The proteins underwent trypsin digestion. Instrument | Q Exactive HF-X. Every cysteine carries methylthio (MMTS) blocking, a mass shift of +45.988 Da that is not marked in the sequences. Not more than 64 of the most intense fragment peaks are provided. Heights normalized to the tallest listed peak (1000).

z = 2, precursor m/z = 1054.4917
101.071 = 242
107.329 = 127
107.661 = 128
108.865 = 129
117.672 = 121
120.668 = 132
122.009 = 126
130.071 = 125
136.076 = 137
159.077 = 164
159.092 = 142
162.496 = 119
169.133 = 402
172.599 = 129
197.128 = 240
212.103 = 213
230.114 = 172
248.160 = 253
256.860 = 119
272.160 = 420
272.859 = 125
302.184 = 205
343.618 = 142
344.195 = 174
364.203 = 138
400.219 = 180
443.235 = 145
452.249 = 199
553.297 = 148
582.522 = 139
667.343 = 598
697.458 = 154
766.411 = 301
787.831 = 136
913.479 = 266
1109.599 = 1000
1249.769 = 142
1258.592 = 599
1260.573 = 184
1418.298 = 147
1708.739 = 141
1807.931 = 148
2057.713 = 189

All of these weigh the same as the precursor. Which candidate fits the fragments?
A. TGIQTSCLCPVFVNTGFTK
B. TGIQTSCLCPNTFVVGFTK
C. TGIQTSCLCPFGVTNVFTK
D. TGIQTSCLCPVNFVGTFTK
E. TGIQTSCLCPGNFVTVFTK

A

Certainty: 99%
Peak assignments: {"1109.599": "y10", "1258.592": "y11", "667.343": "y6", "272.160": "b3", "169.133": "int. PV-CO", "766.411": "y7", "913.479": "y8", "248.160": "y2", "101.071": "immonium Q", "197.128": "int. PV", "212.103": "int. QT-H2O", "452.249": "y4", "400.219": "b4", "344.195": "int. PVF", "230.114": "int. QT", "159.077": "b2", "553.297": "y5", "1708.739": "y15"}